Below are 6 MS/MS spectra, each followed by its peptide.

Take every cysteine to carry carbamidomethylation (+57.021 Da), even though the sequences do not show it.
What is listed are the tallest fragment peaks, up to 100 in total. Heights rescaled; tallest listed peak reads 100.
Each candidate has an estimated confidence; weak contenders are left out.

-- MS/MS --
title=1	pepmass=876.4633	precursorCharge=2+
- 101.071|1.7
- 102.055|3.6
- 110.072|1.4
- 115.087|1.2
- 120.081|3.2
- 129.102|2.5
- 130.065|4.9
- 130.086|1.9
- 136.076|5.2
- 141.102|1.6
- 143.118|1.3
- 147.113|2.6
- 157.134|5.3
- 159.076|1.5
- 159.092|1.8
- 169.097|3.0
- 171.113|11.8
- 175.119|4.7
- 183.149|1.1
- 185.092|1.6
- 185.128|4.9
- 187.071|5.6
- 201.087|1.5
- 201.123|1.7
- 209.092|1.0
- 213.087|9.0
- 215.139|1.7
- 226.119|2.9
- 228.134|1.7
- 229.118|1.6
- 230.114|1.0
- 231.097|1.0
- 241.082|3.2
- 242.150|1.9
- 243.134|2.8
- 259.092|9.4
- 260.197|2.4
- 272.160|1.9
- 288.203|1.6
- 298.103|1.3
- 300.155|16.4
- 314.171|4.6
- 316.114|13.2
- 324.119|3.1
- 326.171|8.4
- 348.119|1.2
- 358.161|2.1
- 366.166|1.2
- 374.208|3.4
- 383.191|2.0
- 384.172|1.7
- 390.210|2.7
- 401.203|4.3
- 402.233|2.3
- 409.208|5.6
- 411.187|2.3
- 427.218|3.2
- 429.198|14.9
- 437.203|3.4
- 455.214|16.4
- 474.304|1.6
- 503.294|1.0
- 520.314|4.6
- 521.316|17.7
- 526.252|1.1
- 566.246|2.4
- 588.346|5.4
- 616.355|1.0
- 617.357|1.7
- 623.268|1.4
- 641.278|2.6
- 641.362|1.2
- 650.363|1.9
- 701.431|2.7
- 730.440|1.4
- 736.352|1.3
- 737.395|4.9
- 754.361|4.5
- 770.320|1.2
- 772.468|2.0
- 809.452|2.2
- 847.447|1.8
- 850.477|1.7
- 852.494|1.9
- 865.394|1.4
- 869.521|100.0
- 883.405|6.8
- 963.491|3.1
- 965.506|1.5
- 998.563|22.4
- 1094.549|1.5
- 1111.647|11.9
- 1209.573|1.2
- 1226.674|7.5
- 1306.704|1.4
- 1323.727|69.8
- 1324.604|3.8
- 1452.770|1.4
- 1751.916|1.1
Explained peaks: y8 = 869.521, y12 = 1323.727, y9 = 998.563, b3 = 300.155, int EPDL = 455.214, b4 = 429.198, int GEE = 316.114, y10 = 1111.647, b2 = 171.113, int EE = 259.092, int PD = 213.087, int PDL = 326.171, y11 = 1226.674, b8 = 883.405, int GE = 187.071, y5 = 588.346, int AL-CO = 157.134, int AL = 185.128, y1 = 175.119, b7 = 754.361, a4 = 401.203, Imm-E = 102.055, int EE-H2O = 241.082, int PA = 169.097, int LE = 243.134, y6 = 701.431, b6 = 641.278, b4-H2O = 411.187, int DLE = 358.161, y7 = 772.468, a3 = 272.160, y8-NH3 = 852.494, int DL-CO = 201.123, int LE-CO = 215.139, int LN = 228.134, y2 = 288.203, int PD-CO = 185.092, y4 = 474.304, int DL = 229.118, int PA-CO = 141.102, int GE-CO = 159.076, y12-NH3 = 1306.704, y13 = 1452.770, b6-H2O = 623.268, b8-H2O = 865.394, int GEE-H2O = 298.103, a2 = 143.118, b7-H2O = 736.352, prec = 1751.916, b5 = 526.252, int EE-CO = 231.097
Hits:
* LGEEPDLEPALNSVLR: near certain, 99%
PTMs: none
Chemical formula: C76H126N20O27
Explained intensity: 76%
Backbone bonds with an ion: 13 of 15

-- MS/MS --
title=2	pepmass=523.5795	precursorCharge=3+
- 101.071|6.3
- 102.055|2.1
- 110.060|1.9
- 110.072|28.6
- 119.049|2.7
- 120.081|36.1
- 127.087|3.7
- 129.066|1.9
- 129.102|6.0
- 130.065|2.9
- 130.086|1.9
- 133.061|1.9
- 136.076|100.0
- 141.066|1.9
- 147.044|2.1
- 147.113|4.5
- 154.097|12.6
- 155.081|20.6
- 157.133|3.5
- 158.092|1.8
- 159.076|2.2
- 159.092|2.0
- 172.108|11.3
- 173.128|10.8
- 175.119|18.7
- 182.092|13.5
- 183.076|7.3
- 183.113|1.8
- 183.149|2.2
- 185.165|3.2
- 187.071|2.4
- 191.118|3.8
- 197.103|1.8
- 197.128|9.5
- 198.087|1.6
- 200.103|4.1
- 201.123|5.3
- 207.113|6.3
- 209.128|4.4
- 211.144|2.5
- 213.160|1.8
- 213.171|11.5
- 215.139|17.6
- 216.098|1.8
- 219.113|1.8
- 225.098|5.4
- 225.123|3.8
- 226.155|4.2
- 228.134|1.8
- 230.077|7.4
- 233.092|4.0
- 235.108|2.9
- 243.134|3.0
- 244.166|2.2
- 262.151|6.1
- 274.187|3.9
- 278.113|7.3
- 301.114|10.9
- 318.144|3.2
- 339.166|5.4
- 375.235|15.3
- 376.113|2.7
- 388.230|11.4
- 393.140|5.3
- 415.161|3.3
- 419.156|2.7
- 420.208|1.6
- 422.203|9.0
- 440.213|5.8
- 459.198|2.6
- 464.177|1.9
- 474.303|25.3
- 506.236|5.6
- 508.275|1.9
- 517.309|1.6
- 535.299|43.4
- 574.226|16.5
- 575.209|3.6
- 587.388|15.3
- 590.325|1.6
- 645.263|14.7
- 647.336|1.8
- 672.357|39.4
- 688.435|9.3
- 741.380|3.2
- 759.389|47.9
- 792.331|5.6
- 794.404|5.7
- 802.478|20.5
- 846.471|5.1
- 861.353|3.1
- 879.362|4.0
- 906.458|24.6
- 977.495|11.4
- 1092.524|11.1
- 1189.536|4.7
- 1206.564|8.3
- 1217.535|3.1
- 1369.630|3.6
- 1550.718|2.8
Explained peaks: Imm-Y = 136.076, y6 = 759.389, y4 = 535.299, y5 = 672.357, Imm-F = 120.081, Imm-H = 110.072, y7 = 906.458, y1 = 175.119, b5-H2O = 574.226, b6-H2O = 645.263, b2-H2O = 182.092, y8 = 977.495, y3 = 388.230, a2 = 172.108, y9 = 1092.524, int NDA = 301.114, y10 = 1206.564, int ND = 230.077, b2-NH3 = 183.076, int YN = 278.113, a1 = 101.071, int AY-CO = 207.113, b7-H2O = 792.331, int SH = 225.098, int YND = 393.140, y10-NH3 = 1189.536, b2 = 200.103, b8-H2O = 879.362, y2 = 274.187, int AF-CO = 191.118, y11 = 1369.630, b5-NH3 = 575.209, y6-H2O = 741.380, int AY = 235.108, b4-H2O = 459.198, int DA = 187.071, int DA-CO = 159.076, int AYND = 464.177, y1-NH3 = 158.092, int SH-CO = 197.103, int AF = 219.113
Hits:
* QAYNDAFSHFNVR: near certain, 99%
PTMs: none
Chemical formula: C70H97N21O21
Explained intensity: 63%
Backbone bonds with an ion: 11 of 12

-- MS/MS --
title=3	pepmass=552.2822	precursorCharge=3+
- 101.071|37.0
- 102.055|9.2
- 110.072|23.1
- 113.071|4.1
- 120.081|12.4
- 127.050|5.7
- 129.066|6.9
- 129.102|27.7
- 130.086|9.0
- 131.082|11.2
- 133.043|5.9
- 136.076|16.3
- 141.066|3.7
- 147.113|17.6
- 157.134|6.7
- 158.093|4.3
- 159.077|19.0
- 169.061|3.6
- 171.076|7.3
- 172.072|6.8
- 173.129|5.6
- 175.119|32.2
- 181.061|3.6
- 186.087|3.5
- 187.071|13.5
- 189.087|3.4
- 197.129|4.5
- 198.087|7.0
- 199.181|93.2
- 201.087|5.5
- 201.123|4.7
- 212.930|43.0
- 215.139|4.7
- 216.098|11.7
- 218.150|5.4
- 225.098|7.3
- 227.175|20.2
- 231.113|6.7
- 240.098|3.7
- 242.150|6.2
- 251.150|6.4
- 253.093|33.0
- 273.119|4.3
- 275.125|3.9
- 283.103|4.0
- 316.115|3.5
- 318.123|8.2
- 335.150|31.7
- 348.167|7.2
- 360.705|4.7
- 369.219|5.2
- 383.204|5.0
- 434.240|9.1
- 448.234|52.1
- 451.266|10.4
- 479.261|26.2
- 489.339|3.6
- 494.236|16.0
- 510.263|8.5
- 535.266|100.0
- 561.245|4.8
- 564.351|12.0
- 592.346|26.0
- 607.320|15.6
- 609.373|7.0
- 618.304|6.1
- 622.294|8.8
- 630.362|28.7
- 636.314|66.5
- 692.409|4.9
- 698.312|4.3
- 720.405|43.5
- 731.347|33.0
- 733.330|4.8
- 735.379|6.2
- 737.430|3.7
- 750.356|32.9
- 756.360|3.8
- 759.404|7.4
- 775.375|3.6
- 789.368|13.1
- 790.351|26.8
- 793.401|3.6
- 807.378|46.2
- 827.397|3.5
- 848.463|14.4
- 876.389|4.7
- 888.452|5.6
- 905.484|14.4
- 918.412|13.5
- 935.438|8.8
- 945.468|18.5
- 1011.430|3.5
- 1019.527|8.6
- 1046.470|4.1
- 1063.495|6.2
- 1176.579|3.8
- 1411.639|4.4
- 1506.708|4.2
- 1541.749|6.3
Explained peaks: y4 = 535.266, a2 = 199.181, y5 = 636.314, y3 = 448.234, y7 = 807.378, b6 = 720.405, Imm-Q = 101.071, int DH = 253.093, y6 = 750.356, y1 = 175.119, y2 = 335.150, y7-NH3 = 790.351, b4 = 479.261, b5 = 592.346, Imm-H = 110.072, b2 = 227.175, int DHLQ = 494.236, b8 = 905.484, b7 = 848.463, y8-NH3 = 918.412, y7-H2O = 789.368, a5 = 564.351, int NT = 216.098, a4 = 451.266, y8 = 935.438, b9 = 1019.527, b9 2+ = 510.263, y2-NH3 = 318.123, int DH-CO = 225.098, int TS-H2O = 171.076, int NT-H2O = 198.087, int GN = 172.072, int HL = 251.150, y13 = 1541.749, int LQ = 242.150, y9 = 1063.495, y5-H2O = 618.304, Imm-C(cam) = 133.043, b8-NH3 = 888.452, int SL-CO = 173.129, a6 = 692.409, y6-NH3 = 733.330, int SL = 201.123, b6 2+ = 360.705, y12-NH3 = 1411.639, y1-NH3 = 158.093, int GNT = 273.119, y9-NH3 = 1046.470, y10 = 1176.579, int QG = 186.087, int TS = 189.087
Hits:
* LIDHLQQGNTSLCR: near certain, 99%
PTMs: only the fixed ones
Chemical formula: C68H115N23O23S
Explained intensity: 68%
Backbone bonds with an ion: 12 of 13

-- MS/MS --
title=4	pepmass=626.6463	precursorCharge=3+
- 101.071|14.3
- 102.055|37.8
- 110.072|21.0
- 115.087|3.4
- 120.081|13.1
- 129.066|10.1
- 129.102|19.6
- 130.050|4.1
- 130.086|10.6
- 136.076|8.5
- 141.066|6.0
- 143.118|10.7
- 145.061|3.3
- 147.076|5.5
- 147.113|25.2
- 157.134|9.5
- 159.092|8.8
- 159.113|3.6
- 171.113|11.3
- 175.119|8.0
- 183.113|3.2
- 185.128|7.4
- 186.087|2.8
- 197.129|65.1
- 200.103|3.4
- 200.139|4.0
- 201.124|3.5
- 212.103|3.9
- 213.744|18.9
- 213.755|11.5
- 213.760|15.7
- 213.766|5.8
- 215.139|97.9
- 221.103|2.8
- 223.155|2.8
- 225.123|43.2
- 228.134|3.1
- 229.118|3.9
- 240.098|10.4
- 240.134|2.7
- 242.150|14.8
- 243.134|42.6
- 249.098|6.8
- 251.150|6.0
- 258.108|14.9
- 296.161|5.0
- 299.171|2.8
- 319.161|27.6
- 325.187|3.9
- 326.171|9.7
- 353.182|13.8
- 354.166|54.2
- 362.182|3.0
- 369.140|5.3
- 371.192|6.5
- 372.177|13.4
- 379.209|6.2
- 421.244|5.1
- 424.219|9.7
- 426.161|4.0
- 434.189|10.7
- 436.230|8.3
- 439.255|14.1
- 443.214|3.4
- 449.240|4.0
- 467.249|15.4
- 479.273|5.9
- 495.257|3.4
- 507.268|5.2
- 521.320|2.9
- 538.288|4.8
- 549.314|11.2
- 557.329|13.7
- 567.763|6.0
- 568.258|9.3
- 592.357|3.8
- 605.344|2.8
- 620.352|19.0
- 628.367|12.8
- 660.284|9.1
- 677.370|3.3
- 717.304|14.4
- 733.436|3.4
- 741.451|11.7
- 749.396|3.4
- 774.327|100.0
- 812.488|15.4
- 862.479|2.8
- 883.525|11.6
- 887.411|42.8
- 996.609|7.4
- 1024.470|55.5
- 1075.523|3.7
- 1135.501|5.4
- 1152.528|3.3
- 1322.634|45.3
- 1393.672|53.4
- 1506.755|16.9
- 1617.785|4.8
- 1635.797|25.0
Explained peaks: y8 = 774.327, a2 = 215.139, y10 = 1024.470, b3-H2O = 354.166, y14 = 1393.672, y13 = 1322.634, b2-H2O = 225.123, y9 = 887.411, b2 = 243.134, a1 = 102.055, y3 = 319.161, y1 = 147.113, y16 = 1635.797, Imm-H = 110.072, y1-H2O = 129.102, y15 = 1506.755, b4-H2O = 467.249, int IQ = 242.150, y7 = 717.304, Imm-Q = 101.071, b3 = 372.177, int GI = 171.113, int GI-CO = 143.118, y4 = 434.189, y1-NH3 = 130.086, int AG = 129.066, int LA-CO = 157.134, y11-NH3 2+ = 568.258, y6 = 660.284, int GIQH = 436.230, int LA = 185.128, int ELAG = 371.192, int IQH = 379.209, y11-H2O 2+ = 567.763, int HI = 251.150, y11-NH3 = 1135.501, b5-H2O = 538.288, y16-H2O = 1617.785, int IGGP = 325.187, int GGP = 212.103, y11 = 1152.528, int IGG = 228.134, int HI-CO = 223.155, int GIQ = 299.171
Hits:
* ELELAGIQHIGGPEDGDK: near certain, 99%
PTMs: none
Chemical formula: C80H128N22O30
Explained intensity: 67%
Backbone bonds with an ion: 13 of 17

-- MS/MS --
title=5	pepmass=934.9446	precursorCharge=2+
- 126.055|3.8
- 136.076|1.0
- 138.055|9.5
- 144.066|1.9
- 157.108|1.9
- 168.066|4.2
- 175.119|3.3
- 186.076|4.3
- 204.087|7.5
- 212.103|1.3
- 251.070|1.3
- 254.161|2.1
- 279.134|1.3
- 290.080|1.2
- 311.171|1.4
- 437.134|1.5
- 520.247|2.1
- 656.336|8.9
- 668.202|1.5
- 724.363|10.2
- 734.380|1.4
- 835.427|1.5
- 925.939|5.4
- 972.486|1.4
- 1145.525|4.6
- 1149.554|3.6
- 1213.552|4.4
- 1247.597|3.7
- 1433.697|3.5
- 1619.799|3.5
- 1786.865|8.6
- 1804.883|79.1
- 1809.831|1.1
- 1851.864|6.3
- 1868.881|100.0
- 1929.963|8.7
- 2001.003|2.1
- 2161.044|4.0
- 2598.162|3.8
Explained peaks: prec = 1868.881, y6 = 724.363, b6 = 656.336, prec-H2O 2+ = 925.939, b11 = 1145.525, y11 = 1213.552, y11-CH4SO = 1149.554, y1 = 175.119, b2 = 254.161, y1-H2O = 157.108, Imm-Y = 136.076
Hits:
* RPVSTDAGM(+15.99)VDYLSGER: very likely, 90%
PTMs: oxidation on M9
Chemical formula: C77H125N23O29S
Explained intensity: 46%
Backbone bonds with an ion: 4 of 16

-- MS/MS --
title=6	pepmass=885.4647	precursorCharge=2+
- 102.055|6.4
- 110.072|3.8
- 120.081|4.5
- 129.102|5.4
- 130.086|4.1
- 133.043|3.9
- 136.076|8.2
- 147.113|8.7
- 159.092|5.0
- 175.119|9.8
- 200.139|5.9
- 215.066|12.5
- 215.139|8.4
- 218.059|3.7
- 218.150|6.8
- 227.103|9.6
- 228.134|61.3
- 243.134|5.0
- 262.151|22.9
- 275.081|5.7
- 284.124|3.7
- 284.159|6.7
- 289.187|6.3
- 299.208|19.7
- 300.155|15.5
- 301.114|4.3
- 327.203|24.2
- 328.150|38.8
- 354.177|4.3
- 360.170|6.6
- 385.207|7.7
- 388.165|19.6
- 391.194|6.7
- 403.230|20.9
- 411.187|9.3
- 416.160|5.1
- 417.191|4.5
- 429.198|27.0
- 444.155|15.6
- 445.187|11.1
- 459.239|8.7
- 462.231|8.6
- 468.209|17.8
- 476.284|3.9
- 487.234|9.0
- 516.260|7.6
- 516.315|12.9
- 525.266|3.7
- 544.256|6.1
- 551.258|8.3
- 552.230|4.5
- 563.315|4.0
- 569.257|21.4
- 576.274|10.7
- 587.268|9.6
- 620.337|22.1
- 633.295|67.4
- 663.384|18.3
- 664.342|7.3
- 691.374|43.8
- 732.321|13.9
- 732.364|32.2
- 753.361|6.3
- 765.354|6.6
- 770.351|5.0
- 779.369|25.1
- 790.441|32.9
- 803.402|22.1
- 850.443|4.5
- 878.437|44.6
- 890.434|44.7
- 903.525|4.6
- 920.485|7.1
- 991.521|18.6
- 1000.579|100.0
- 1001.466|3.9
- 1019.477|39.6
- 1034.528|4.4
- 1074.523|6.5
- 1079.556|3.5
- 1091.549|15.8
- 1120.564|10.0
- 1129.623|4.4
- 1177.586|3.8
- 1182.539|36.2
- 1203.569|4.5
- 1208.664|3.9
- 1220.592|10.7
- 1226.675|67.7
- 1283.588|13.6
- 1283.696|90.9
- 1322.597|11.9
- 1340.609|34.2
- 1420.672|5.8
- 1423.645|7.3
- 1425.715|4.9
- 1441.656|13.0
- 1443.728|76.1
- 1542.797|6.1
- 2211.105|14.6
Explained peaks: y10 = 1000.579, y13 = 1283.696, y14 = 1443.728, y12 = 1226.675, b3 = 228.134, y7 = 691.374, y8 = 790.441, b4 = 327.203, y2 = 262.151, y6 = 620.337, a4 = 299.208, int CGPE = 444.155, y1 = 175.119, b5 = 487.234, a5 = 459.239, a6 = 516.260, Imm-E = 102.055, y15 = 1542.797, b6 = 544.256, a3 = 200.139, b8 = 770.351, y14-H2O = 1425.715, y9 = 903.525, y11 = 1129.623, y5 = 563.315, y12-H2O = 1208.664, Imm-C(cam) = 133.043, y4 = 476.284, int GPE = 284.124, b11 = 1079.556
Hits:
* GGLVCGPEPLVAGSTLSR: near certain, 99%
PTMs: only the fixed ones
Chemical formula: C75H128N22O25S
Explained intensity: 42%
Backbone bonds with an ion: 14 of 17

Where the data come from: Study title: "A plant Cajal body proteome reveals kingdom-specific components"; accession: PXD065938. The sample was taken from Nicotiana benthamiana. Formaldehyde-fixed leaves; FANS then FAPS of CoilinA-GFP particles, ultracentrifugation; or TurboID biotin labelling with streptavidin enrichment. SDS-PAGE in-gel digestion, C18 StageTips; nanoLC-MS/MS on Exploris 480 (top20 HCD) or Q Exactive HF (top7). The digestion used trypsin. Fragment m/z values are singly charged equivalents where a charge could be assigned, and as recorded otherwise.